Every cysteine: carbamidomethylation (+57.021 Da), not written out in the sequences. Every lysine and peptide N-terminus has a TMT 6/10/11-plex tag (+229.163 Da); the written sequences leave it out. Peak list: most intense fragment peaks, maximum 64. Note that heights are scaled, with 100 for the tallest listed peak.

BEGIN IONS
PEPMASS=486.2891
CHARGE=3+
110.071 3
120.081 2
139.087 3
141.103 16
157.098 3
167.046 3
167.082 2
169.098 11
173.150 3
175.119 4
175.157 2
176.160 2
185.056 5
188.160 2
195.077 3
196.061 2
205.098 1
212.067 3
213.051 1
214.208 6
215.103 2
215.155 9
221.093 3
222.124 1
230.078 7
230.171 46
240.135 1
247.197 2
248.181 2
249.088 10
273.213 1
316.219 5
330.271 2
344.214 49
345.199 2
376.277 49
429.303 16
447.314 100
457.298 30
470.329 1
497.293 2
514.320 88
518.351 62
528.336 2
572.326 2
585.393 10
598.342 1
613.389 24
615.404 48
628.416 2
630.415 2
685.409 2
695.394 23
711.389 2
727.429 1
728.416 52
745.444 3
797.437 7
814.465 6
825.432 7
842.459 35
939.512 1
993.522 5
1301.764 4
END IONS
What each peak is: 376.277 = y_1+ +K, 447.314 = y_2+ +A, 518.351 = y_3+ +A, 615.404 = y_4+ +P, 344.214 = b_1+ +N, 457.298 = b_2+ +I, 514.320 = b_3+ +G, 613.389 = b_4+ +V, 728.416 = b_5+ +D, 842.459 = b_6+ +N, 939.512 = b_7+ +P, 497.293 = b_3-NH3+, 711.389 = b_5-NH3+, 825.432 = b_6-NH3+, 993.522 = b_8-NH3+, 316.219 = a_1+, 429.303 = a_2+, 585.393 = a_4+, 814.465 = a_6+, 141.103 = int PA-CO, 157.098 = int GV, 169.098 = int PA, 215.103 = int VD, 230.078 = int DN, 240.135 = int PAA, 230.171 = cleaved tag
Candidate: NIGVDNPAAK, confident, 99%
Modifications: only the fixed ones; Molecular formula: C58[13C]8H111N15[15N]2O19; Calculated monoisotopic mass: 1455.8451 Da; Bonds covered: 9 of 9; Residues whose order the peaks leave open: none

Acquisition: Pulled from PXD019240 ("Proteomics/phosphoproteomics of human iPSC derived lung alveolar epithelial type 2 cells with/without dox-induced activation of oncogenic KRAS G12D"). Source organism: Homo sapiens. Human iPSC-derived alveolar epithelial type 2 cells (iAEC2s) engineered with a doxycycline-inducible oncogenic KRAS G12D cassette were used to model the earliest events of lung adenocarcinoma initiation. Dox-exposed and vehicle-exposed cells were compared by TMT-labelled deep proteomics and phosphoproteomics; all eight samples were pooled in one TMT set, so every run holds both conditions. Experimental condition: strain: iPSC line with NKX2-1 GFP and SFTPC tdTomato reporters; material: iPSC-derived alveolar epithelial type 2 cells; genotype: doxycycline-inducible KRAS G12D in AAVS1; extract: whole proteome; tmt mix: doxycycline vs vehicle. The digest was prepared with trypsin. Acquisition instrument: Q Exactive HF-X. Where isotope peaks gave a fragment's charge, it was converted to its singly charged m/z.